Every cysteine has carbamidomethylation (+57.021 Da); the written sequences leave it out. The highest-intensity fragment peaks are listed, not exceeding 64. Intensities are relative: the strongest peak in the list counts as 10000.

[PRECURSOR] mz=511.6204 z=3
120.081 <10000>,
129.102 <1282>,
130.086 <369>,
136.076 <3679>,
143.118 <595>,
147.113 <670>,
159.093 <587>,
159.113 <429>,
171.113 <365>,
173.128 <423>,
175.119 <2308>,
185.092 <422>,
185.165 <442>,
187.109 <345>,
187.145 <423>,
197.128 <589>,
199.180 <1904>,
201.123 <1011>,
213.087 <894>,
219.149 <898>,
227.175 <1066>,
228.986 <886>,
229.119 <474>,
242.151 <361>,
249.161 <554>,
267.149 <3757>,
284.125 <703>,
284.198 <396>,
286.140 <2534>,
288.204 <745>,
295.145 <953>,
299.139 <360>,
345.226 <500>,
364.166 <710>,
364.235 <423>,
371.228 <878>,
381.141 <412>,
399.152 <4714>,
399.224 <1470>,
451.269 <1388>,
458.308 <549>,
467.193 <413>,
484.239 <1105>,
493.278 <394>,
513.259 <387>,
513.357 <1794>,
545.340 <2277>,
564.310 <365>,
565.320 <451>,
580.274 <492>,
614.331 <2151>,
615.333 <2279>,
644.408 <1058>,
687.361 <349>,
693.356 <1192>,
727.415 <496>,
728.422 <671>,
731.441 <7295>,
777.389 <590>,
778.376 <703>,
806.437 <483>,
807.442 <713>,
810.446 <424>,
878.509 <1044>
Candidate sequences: {"ILHEAELLYYLR": 0.99}
Modifications: none
Formula: C73H113N17O19
Monoisotopic mass: 1531.8399 Da
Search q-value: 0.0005
Residues whose order the peaks leave open: none
Peak assignments: imm(Y) (136.076), y1 (175.119), y4 (614.331), a2 (199.180), y3 (451.269), b6 (693.356), b2 (227.175), y2 (288.204), y5 (727.415), b7 (806.437), b3 (364.235), b4 (493.278), b5 (564.310)

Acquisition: Conditions of this sample: organism: Metallosphaera javensis; material: whole cells; treatment: none (host monoculture). Proteins were proteolysed with trypsin. Spectra were acquired by HCD fragmentation; the instrument was Orbitrap Exploris 480.